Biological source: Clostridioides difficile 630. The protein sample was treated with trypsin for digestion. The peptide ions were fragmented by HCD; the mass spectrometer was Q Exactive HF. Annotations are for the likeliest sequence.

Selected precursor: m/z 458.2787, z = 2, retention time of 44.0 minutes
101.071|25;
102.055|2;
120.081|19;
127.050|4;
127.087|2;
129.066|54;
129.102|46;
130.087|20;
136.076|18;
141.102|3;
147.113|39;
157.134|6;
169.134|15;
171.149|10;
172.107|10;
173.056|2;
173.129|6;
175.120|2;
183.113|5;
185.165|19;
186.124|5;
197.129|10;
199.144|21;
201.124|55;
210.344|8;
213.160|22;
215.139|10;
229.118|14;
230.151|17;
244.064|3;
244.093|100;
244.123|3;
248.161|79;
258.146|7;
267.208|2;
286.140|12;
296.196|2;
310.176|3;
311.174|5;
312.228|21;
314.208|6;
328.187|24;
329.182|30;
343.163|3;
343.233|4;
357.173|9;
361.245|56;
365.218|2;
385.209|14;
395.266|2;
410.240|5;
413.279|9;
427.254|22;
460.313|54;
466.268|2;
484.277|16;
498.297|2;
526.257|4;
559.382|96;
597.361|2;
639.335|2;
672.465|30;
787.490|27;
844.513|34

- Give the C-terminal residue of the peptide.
  Lysine, K.

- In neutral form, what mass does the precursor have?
  914.543 Da = 2 × (m/z − 1.00728).

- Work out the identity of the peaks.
  147.113 (y1 +K) | 248.161 (y2 +T) | 361.245 (y3 +I) | 460.313 (y4 +V) | 559.382 (y5 +V) | 672.465 (y6 +I) | 787.490 (y7 +D) | 844.513 (y8 +G) | 129.066 (b2 +AG) | 244.093 (b3 +D) | 357.173 (b4 +I) | 129.102 (y1-H2O) | 130.087 (y1-NH3) | 230.151 (y2-H2O) | 343.233 (y3-H2O) | 101.071 (a2) | 329.182 (a4) | 171.149 (internal-VV-CO) | 173.056 (internal-GD) | 185.165 (internal-IV-CO) | 197.129 (internal-IT-H2O) | 199.144 (internal-VV) | 201.124 (internal-DI-CO) | 213.160 (internal-IV) | 215.139 (internal-IT) | 229.118 (internal-DI) | 286.140 (internal-GDI) | 296.196 (internal-VIT-H2O) | 312.228 (internal-IVV) | 314.208 (internal-VIT) | 328.187 (internal-DIV) | 385.209 (internal-GDIV) | 413.279 (internal-VVIT) | 427.254 (internal-DIVV)

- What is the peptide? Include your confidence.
  AGDIVVITK (confident)

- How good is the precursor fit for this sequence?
  With a calculated m/z of 458.2791, the error comes to -0.9 ppm.

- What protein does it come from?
  Elongation factor G (EF-G) (fusA1, Q18CA6), residues 321 to 329.

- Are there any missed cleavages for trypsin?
  The peptide contains none.

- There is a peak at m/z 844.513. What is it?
  The ion observed at m/z 844.513 is y8. It represents the last 8 residues (GDIVVITK), charge 1+.